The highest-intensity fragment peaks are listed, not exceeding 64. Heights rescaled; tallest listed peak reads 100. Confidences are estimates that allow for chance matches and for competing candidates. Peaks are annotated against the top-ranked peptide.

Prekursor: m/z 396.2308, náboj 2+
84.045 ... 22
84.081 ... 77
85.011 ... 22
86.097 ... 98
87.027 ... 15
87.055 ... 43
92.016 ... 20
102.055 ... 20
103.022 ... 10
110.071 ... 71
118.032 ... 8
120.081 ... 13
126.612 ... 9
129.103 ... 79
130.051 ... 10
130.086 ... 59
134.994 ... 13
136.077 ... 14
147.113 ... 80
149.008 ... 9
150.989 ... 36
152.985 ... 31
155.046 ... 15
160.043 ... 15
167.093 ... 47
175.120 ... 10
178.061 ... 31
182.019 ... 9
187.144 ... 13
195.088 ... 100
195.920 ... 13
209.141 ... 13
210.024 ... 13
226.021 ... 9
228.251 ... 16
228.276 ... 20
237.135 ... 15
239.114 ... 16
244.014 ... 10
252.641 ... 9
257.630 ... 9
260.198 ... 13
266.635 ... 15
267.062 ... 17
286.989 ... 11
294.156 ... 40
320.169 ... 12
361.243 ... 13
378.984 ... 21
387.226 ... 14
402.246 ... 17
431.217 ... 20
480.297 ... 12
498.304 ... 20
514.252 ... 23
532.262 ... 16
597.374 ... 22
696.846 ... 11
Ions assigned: 147.113 [y1], 260.198 [y2], 361.243 [y3], 498.304 [y4], 597.374 [y5], 195.088 [b2], 294.156 [b3], 431.217 [b4], 532.262 [b5], 266.635 [b5++], 129.103 [y1-H2O], 130.086 [y1-NH3], 480.297 [y4-H2O], 514.252 [b5-H2O], 257.630 [b5-H2O++], 167.093 [a2], 387.226 [prec-H2O++], 209.141 [internal-HV-CO], 237.135 [internal-HV], 239.114 [internal-HT], 84.081 [imm. K-NH3], 86.097 [imm. L/I], 110.071 [imm. H]
First choice: GHVHTIK, secure
Modifications: none; Calculated monoisotopic mass: 790.4450 Da; Precursor mass error: +2.6 ppm; Intensity explained: 61%; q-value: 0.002; Observed mass: 790.447 Da; Termini: one end was not made by the enzyme

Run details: This one is from Temnothorax nylanderi. The protein sample was treated with trypsin for digestion. Spectra were recorded on Q Exactive HF using HCD fragmentation.